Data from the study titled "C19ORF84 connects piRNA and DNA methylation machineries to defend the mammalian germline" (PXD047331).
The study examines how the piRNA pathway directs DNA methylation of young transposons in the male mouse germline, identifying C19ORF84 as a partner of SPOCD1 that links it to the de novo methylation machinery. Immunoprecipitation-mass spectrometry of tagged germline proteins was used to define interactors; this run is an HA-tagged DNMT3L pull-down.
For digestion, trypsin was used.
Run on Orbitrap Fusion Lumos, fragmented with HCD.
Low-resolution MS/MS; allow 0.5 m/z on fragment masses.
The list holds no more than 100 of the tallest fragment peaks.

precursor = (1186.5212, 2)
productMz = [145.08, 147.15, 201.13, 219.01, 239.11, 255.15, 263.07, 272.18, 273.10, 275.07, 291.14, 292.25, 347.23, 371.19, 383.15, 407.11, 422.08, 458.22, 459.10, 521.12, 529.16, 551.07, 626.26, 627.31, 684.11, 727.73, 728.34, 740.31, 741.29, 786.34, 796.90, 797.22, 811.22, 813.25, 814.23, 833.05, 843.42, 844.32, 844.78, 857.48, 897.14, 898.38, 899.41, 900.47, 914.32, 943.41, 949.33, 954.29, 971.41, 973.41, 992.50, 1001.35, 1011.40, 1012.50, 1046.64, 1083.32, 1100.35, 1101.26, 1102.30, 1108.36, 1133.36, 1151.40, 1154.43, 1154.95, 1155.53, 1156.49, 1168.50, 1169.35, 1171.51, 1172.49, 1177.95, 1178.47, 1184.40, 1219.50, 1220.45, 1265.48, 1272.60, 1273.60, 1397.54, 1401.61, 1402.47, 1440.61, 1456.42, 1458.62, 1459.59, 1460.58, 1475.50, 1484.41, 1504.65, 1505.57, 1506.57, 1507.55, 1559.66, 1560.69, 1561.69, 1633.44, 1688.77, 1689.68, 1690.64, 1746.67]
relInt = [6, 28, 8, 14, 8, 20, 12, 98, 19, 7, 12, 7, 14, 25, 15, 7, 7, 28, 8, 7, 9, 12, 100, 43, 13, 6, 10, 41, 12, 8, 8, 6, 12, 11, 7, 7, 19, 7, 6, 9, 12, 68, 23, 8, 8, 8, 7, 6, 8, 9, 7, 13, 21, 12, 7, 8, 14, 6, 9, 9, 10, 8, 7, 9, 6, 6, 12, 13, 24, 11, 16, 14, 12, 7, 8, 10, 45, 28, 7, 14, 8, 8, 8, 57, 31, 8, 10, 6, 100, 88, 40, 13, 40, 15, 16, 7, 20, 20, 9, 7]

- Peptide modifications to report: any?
  Yes. Mods: carbamidomethylation on C3, oxidation on M5 and carbamidomethylation on C11.

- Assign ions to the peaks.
  272.18 = y2, 371.19 = y3, 458.22 = y4, 529.16 = y5, 626.26 = y6, 740.31 = y7, 811.22 = y8, 898.38 = y9, 1011.40 = y10, 1171.51 = y11, 1272.60 = y12, 1401.61 = y13, 1458.62 = y14, 1559.66 = y15, 1688.77 = y16, 844.78 = y16++, 263.07 = b2, 684.11 = b5, 813.25 = b6, 914.32 = b7, 971.41 = b8, 1100.35 = b9, 1746.67 = b15, 255.15 = y2-NH3, 1154.43 = y11-NH3, 1440.61 = y14-H2O, 897.14 = b7-NH3, 954.29 = b8-NH3, 1083.32 = b9-NH3, 1184.40 = b10-NH3, 1456.42 = b12-H2O, 943.41 = a8, 459.10 = y4 isotope, 627.31 = y6 isotope, 741.29 = y7 isotope, 814.23 = b6 isotope, 899.41 = y9 isotope, 1012.50 = y10 isotope, 1101.26 = b9 isotope, 1172.49 = y11 isotope, 1273.60 = y12 isotope, 1402.47 = y13 isotope, 1459.59 = y14 isotope, 1560.69 = y15 isotope, 1689.68 = y16 isotope

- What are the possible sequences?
    VYC(cam)NM(ox)ETGETC(cam)ISANPASVPR, probability 99%

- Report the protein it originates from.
  Collagen alpha-2(V) chain (Col5a2, Q3U962), residues 1324 to 1344.

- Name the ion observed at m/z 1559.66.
  At m/z 1559.66: y15, corresponding to the last 15 residues (TGETCISANPASVPR), charge 1+.